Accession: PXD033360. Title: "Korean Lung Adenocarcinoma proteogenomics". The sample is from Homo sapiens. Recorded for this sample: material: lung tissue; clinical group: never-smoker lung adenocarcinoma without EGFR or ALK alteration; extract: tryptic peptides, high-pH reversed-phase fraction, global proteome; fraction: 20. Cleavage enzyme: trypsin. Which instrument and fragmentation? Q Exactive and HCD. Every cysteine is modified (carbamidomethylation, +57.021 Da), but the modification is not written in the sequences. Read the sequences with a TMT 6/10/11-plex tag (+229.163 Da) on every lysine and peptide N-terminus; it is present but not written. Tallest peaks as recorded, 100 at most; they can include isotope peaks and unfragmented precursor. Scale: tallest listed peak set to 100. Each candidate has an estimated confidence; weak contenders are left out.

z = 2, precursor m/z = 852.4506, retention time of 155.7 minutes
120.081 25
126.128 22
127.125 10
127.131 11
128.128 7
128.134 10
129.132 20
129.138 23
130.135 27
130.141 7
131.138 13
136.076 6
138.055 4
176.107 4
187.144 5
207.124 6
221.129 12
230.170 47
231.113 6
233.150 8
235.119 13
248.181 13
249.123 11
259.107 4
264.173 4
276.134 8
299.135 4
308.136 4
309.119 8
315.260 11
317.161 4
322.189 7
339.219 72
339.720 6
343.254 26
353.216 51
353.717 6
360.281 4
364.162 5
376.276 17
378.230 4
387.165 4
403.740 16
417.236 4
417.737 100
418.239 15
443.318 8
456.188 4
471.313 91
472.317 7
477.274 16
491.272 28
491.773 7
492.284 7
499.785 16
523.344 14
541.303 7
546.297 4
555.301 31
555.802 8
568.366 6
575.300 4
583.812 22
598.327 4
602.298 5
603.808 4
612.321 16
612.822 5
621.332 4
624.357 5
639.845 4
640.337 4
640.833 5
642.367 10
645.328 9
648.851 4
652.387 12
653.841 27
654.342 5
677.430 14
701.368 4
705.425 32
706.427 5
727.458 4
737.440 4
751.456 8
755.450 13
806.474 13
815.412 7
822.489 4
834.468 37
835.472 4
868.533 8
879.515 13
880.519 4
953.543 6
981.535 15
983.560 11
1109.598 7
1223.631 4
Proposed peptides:
1. LQPHEFQGGTFTI (99%)
Formula: C76[13C]4H119N18[15N]O22 | Precursor mass error: -0.9 ppm | Share of listed intensity explained: 52% | Cleavages seen: 10 of 12 | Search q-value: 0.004 | From protein: Dihydrolipoyllysine-residue acetyltransferase component of pyruvate dehydrogenase complex, mitochondrial (DLAT, P10515) | Location: 553-565 | Observed mass: 1702.887 Da | Specificity: one end was not made by the enzyme
Peaks accounted for:
233.150: y2
343.254: b1
471.313: b2
568.366: b3
705.425: b4
834.468: b5
981.535: b6
491.272: b6++
1109.598: b7
555.301: b7++
583.812: b8++
1223.631: b9
612.321: b9++
546.297: b7-H2O++
575.300: b8-NH3++
603.808: b9-NH3++
653.841: b10-H2O++
315.260: a1
443.318: a2
677.430: a4
806.474: a5
953.543: a6
364.162: int(PHE)
120.081: immonium F
230.170: tag ion
126.128: tag reporter
127.125: tag reporter
127.131: tag reporter
128.128: tag reporter
128.134: tag reporter
129.132: tag reporter
129.138: tag reporter
130.135: tag reporter
130.141: tag reporter
131.138: tag reporter
472.317: b2 13C
491.773: b6++ 13C
555.802: b7++ 13C
612.822: b9++ 13C
654.342: b10-H2O++ 13C
706.427: b4 13C
835.472: b5 13C